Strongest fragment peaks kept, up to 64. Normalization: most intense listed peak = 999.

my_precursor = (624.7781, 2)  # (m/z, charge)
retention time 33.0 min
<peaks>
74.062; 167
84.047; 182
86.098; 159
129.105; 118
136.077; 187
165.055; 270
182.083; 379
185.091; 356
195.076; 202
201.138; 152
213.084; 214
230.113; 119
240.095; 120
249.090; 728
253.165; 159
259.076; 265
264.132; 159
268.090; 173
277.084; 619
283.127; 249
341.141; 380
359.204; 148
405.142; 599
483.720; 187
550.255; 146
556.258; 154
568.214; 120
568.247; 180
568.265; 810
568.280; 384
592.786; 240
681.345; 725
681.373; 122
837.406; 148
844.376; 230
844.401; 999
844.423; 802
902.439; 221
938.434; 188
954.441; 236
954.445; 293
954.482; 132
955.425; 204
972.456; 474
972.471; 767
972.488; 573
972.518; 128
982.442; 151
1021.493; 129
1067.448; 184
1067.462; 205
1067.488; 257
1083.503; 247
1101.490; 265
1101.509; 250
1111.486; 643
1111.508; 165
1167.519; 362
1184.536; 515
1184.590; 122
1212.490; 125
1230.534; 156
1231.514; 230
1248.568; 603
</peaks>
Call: M[Oxidation]EQYIRETY
Estimated confidence: 99%
Runners-up: none found
Modified residues: oxidation on M1
Elemental formula: C54H81N13O19S
Precursor error: -6.1 ppm
Explained intensity: 39%
Backbone bonds with an ion: 8 of 8
Protein match: Non-structural maintenance of chromosomes element 1 homolog (NSMCE1, Q8WV22)
Location: 176-184
Species: Homo sapiens
Neutral mass: 1247.542 Da
Peak identities:
<peaks>
74.062; 167 <unassigned>
84.047; 182 <unassigned>
86.098; 159 <immonium L/I>
129.105; 118 <unassigned>
136.077; 187 <immonium Y>
165.055; 270 <unassigned>
182.083; 379 <y1>
185.091; 356 <unassigned>
195.076; 202 <unassigned>
201.138; 152 <unassigned>
213.084; 214 <unassigned>
230.113; 119 <unassigned>
240.095; 120 <unassigned>
249.090; 728 <a2>
253.165; 159 <unassigned>
259.076; 265 <b2-H2O>
264.132; 159 <unassigned>
268.090; 173 <unassigned>
277.084; 619 <b2>
283.127; 249 <y2>
341.141; 380 <unassigned>
359.204; 148 <unassigned>
405.142; 599 <b3>
483.720; 187 <b7(2+)>
550.255; 146 <y4-H2O>
556.258; 154 <unassigned>
568.214; 120 <b4>
568.247; 180 <unassigned>
568.265; 810 <unassigned>
568.280; 384 <y4>
592.786; 240 <unassigned>
681.345; 725 <y5>
681.373; 122 <unassigned>
837.406; 148 <b6>
844.376; 230 <unassigned>
844.401; 999 <unassigned>
844.423; 802 <y6>
902.439; 221 <b7-CH4SO>
938.434; 188 <unassigned>
954.441; 236 <unassigned>
954.445; 293 <unassigned>
954.482; 132 <y7-H2O>
955.425; 204 <unassigned>
972.456; 474 <unassigned>
972.471; 767 <y7>
972.488; 573 <unassigned>
972.518; 128 <unassigned>
982.442; 151 <unassigned>
1021.493; 129 <unassigned>
1067.448; 184 <unassigned>
1067.462; 205 <unassigned>
1067.488; 257 <b8>
1083.503; 247 <y8-H2O>
1101.490; 265 <unassigned>
1101.509; 250 <y8>
1111.486; 643 <unassigned>
1111.508; 165 <unassigned>
1167.519; 362 <unassigned>
1184.536; 515 <unassigned>
1184.590; 122 <unassigned>
1212.490; 125 <unassigned>
1230.534; 156 <unassigned>
1231.514; 230 <unassigned>
1248.568; 603 <unassigned>
</peaks>

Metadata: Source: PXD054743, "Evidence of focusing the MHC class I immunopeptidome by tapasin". Origin (species): Homo sapiens. Experimental condition: strain: LCL 721.220; material: B-lymphoblast cell line; genotype: HLA-B*44:02 with tapasin; extract: MHC class I immunoaffinity purified peptides, acid eluted; fraction: 3. No protease digestion was performed before the peptides were measured. Instrument | TripleTOF 5600.